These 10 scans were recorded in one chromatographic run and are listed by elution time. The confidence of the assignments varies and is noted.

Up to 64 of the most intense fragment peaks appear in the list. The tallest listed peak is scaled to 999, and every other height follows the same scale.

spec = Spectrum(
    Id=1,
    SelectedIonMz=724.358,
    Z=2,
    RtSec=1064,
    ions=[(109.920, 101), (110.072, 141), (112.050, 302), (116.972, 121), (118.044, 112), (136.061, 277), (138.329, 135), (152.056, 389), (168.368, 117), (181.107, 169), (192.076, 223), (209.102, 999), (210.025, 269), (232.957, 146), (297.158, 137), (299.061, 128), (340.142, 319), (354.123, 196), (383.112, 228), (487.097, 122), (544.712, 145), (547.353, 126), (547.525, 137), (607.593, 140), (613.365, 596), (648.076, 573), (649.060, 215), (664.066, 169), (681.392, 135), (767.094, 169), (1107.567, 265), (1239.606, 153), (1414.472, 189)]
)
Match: AHMGPQPDPAQGLK with an M+1 precursor (55%)
Matched peaks: b2 209.102 | y6 613.365 | b3 340.142 | y11 1107.567 | a2 181.107 | immonium H 110.072 | internal PAQ 297.158

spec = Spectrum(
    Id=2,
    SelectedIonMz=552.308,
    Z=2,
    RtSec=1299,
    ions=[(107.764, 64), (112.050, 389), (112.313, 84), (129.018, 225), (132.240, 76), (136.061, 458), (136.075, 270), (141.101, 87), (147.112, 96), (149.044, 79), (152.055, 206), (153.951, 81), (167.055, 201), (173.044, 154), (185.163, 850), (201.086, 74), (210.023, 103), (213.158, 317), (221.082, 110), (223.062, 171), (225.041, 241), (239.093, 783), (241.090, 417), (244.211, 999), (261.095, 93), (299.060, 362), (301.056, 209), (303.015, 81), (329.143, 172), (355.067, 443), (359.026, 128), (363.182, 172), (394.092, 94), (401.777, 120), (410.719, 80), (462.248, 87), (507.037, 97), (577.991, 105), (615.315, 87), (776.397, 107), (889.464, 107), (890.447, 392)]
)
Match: LVAEQVVSEK with an M+2 precursor (20%); or LVAEQ(+0.98)VVSEK with an M+1 precursor (20%)
Matched peaks, taking the likeliest candidate: a2 185.163 | b2 213.158 | y3 363.182 | y8 889.464 | y1 147.112 | y4 462.248

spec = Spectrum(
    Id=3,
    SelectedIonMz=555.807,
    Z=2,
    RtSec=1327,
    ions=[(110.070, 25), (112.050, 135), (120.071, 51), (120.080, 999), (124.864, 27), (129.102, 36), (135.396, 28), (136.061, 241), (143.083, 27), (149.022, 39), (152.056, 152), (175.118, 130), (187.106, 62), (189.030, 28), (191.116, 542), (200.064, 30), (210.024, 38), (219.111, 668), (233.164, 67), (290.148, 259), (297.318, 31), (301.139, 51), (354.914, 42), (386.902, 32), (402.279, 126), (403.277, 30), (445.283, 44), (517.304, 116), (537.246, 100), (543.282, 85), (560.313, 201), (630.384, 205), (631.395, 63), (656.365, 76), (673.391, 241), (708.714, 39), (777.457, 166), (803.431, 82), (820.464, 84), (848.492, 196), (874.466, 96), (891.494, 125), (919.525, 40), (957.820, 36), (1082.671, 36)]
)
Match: EFIIGLFDR with an M+1 precursor (85%)
Matched peaks: immonium F 120.080 | y2 290.148 | b6 673.391 | b5 560.313 | y1 175.118 | b7 820.464

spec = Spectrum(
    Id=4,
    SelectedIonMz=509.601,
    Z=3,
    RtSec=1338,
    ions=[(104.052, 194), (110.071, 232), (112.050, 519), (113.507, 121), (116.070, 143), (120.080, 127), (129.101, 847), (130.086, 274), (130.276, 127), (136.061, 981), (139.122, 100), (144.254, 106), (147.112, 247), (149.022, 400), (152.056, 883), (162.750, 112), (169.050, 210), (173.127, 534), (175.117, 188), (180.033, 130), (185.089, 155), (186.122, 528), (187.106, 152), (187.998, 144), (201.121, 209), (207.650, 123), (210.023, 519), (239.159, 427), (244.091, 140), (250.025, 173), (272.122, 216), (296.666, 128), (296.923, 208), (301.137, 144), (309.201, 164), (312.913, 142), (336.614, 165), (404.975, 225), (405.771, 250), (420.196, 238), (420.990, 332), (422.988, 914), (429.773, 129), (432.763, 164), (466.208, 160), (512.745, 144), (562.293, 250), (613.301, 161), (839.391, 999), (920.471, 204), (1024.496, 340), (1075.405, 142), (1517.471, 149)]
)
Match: ISTTVGKPYMETAK with an M+1 precursor (85%)
Matched peaks: y7 839.391 | y1-H2O 129.101 | a2 173.127 | y9 1024.496 | y1-NH3 130.086 | y10^2 562.293 | y1 147.112 | y7^2 420.196 | b2 201.121 | immonium M 104.052

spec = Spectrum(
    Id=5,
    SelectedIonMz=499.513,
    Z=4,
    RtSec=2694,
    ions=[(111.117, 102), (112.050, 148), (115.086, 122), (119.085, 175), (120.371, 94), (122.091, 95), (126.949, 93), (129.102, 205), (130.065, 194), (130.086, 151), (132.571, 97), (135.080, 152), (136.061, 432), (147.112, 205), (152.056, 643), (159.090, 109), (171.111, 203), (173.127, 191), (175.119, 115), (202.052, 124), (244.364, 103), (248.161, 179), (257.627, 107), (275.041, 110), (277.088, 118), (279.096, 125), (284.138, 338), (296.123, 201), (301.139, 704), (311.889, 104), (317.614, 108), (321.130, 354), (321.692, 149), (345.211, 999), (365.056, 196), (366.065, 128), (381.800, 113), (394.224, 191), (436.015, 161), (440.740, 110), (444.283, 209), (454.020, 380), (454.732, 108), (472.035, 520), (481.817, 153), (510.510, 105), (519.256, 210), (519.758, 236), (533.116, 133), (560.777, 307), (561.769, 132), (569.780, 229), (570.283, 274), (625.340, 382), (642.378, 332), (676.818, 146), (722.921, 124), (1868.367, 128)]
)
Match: KRNPEPWETVDPTVPTK with an M+1 precursor (99%)
Matched peaks: y3 345.211 | b5 625.340 | y6 642.378 | b9-H2O^2 560.777 | b9^2 13C 570.283 | b8^2 13C 519.758 | b9^2 569.780 | b8^2 519.256 | y4 444.283 | y1 147.112 | y1-H2O 129.102 | y2 248.161 | y1-NH3 130.086 | y6^2 321.692 | b11^2 676.818 | immonium W 159.090 | b7^2 454.732

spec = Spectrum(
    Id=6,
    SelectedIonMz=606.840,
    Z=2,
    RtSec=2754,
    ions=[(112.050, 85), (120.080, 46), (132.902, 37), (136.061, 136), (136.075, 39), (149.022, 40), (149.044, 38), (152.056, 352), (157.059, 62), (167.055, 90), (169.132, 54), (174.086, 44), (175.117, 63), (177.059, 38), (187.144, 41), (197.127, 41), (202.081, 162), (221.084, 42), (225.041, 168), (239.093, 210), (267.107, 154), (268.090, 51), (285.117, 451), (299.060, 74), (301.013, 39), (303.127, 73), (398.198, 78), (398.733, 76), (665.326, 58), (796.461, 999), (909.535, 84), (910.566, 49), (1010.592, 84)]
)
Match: NSTIPSIAVGPR with an M+1 precursor (75%)
Matched peaks: y8 796.461 | b3-H2O 285.117 | b2 202.081 | y10 1010.592 | b4-H2O 398.198 | y8^2 398.733 | b3 303.127 | y1 175.117 | a2 174.086

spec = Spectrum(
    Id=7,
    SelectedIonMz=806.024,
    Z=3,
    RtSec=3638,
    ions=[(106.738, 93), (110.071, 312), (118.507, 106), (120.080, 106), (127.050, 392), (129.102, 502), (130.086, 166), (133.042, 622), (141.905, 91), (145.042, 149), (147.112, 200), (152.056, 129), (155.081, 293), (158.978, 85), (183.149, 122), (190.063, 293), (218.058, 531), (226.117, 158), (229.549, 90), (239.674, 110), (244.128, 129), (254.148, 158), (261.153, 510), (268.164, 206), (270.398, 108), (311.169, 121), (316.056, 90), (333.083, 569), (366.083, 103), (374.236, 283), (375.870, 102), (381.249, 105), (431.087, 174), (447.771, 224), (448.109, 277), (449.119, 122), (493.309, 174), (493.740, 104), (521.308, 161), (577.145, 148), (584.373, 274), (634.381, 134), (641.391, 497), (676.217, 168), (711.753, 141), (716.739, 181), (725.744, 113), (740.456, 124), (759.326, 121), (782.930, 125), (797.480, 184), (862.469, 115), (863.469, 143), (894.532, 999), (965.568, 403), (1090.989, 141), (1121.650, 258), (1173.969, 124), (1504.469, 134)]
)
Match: C(+57.02)GDDEDC(+57.02)FTGHGVAPGVGPIINK with an M+1 precursor (99%)
Matched peaks: y9 894.532 | a1 133.042 | b3 333.083 | b2 218.058 | y2 261.153 | y1-H2O 129.102 | y6 641.391 | y10 965.568 | immonium H 110.071 | internal PG 155.081 | a2 190.063 | y3 374.236 | b4 448.109 | y5 584.373 | y12 1121.650 | y9^2 447.771 | internal VAP 268.164 | y1 147.112 | y8 797.480 | b13-H2O^2 716.739 | b12^2 676.217 | y1-NH3 130.086 | internal PGV 254.148 | internal APG 226.117 | b5 577.145 | y21-NH3^2 1090.989 | y2-NH3 244.128 | y7 740.456 | internal PGVG 311.169 | b13^2 725.744 | immonium F 120.080

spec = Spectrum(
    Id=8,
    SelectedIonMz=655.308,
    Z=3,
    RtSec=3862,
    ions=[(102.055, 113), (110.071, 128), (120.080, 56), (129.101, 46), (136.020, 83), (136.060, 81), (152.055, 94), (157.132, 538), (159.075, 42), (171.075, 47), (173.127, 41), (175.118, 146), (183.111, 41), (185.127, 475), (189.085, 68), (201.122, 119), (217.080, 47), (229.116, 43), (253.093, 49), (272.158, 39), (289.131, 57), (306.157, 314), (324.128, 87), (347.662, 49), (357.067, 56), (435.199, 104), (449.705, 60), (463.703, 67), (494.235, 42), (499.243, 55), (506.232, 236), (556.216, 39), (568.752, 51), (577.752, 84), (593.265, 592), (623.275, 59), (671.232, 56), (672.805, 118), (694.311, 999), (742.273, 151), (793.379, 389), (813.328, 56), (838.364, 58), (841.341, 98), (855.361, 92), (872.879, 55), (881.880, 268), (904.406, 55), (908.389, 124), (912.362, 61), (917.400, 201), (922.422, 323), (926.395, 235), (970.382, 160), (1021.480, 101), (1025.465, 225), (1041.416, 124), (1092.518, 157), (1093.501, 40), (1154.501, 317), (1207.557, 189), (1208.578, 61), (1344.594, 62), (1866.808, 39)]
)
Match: IASEM(+15.99)AHDAVEVTSAEMR with an M+1 precursor (99%)
Matched peaks: y6 694.311 | y5 593.265 | a2 157.132 | b2 185.127 | y7 793.379 | y8 922.422 | y2 306.157 | y4 506.232 | y11 1207.557 | y10 1092.518 | y1 175.118 | immonium H 110.071 | internal VT 201.122 | y12^2 672.805 | immonium E 102.055 | y3 435.199 | y9 1021.480 | internal AHD 324.128 | internal TS 189.085 | y12 1344.594 | y2-NH3 289.131 | y8-H2O 904.406 | internal HD 253.093 | y6^2 347.662 | internal TS-H2O 171.075 | internal SE 217.080 | internal VE 229.116 | internal AS 159.075 | internal VT-CO 173.127 | internal VT-H2O 183.111 | b3 272.158

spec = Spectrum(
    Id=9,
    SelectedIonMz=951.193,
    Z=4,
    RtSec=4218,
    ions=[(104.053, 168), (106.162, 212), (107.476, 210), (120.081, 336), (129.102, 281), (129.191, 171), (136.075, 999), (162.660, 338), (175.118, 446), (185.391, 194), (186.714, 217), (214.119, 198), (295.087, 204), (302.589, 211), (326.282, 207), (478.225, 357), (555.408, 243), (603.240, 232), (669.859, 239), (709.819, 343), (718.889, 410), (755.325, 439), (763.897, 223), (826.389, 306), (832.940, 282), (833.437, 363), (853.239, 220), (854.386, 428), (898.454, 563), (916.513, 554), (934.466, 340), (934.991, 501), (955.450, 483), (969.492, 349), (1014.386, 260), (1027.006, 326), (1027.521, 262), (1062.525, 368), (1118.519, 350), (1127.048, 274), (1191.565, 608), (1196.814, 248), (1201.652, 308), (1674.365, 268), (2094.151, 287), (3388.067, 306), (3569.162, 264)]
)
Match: SRC(+57.02)FGFVTYSNVEEADAAMAASPHAVDGNTVELKR with an M+2 precursor (80%); or SRC(+57.02)FGFVTYSN(+0.98)VEEADAAMAASPHAVDGNTVELKR with an M+1 precursor (10%)
Matched peaks, taking the likeliest candidate: immonium Y 136.075 | y23^2 1191.565 | y17^2 898.454 | y8 916.513 | b8 955.450 | y1 175.118 | b6 755.325 | b7 854.386 | y21^2 1062.525 | y16^2 13C 833.437 | b8^2 478.225 | b9 1118.519 | y19^2 969.492 | b12^2 709.819 | immonium F 120.081 | y20^2 1027.006 | y11 1201.652 | y16^2 832.940 | y22^2 1127.048 | y12^2 669.859 | internal NV 214.119 | immonium M 104.053

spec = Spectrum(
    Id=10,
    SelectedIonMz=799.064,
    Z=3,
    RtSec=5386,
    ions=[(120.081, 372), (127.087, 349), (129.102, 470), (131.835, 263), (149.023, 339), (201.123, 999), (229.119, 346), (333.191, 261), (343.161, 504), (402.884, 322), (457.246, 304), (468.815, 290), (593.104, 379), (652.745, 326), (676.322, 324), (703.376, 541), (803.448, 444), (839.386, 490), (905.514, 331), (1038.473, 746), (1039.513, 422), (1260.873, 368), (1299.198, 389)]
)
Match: DLNMDNIVAEIKAQYDDIASR with an M+1 precursor (85%); or DLNMDN(+0.98)IVAEIKAQYDDIASR (5%)
Matched peaks, taking the likeliest candidate: a2 201.123 | y9 1038.473 | b3 343.161 | y7 839.386 | b2 229.119 | y6 676.322 | y3 333.191

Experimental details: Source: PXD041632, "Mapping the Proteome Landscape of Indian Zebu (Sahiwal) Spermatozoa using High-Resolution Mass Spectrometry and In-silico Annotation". The sample was sourced from Bos taurus. Sperm peptides fractionated with Pierce high pH reversed-phase kit (30 fractions); nano-LC 1200 with 50 cm C18 column, 90 min gradient; Bruker maXis qTOF, positive ESI, data-dependent acquisition, top 6 CID. The protease here was trypsin. The mass spectrometer used for acquisition was maXis.